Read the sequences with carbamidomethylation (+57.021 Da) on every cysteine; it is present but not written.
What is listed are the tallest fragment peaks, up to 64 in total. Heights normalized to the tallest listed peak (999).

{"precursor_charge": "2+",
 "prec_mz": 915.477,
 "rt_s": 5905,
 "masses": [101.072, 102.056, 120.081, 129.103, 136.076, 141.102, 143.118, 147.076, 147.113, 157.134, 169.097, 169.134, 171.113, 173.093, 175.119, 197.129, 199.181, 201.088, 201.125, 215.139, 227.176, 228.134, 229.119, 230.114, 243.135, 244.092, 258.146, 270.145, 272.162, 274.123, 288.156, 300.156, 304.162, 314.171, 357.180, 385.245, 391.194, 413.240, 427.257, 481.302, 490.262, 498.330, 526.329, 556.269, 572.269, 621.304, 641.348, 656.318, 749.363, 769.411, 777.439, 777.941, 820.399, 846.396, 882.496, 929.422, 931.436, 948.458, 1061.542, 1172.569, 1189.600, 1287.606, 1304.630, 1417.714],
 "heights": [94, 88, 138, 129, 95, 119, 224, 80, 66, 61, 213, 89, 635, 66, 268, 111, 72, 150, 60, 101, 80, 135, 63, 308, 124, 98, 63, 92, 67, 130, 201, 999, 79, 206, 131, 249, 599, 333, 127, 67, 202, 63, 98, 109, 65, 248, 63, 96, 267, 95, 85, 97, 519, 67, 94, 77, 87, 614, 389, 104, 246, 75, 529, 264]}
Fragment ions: Q immonium 101.072; E immonium 102.056; a2 143.118; b2 171.113; int AE-CO 173.093; y1 175.119; int IL-CO 199.181; int AE 201.088; int LD-CO 201.125; int EI-CO 215.139; int IL 227.176; int LD 229.119; int EI 243.135; int DQ 244.092; a3 272.162; b3 300.156; y2 304.162; int AEI 314.171; int LDQ 357.180; a4 385.245; y3 391.194; b4 413.240; int AEIL 427.257; y4 490.262; a5 498.330; b5 526.329; y5 621.304; b6 641.348; y6 749.363; b7 769.411; y7 820.399; b8 882.496; y8-NH3 931.436; y8 948.458; y9 1061.542; y10-NH3 1172.569; y10 1189.600; y11-NH3 1287.606; y11 1304.630; y12 1417.714
Sequence: VAEILDQLQAQMVSER (0.99)
Modified residues: none
Explained intensity: 77%
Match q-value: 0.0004
From protein: SH3 domain-containing protein (Mp_7g18190, A0AAF6C106)
Protein positions: 244-259
Organism: Marchantia polymorpha
Neutral mass: 1828.939 Da
Order not fixed by the main ion series: V1-A2

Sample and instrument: Species: Marchantia polymorpha. Proteolytic enzyme: trypsin. Peptides were fragmented with HCD and the spectra were recorded on Q Exactive.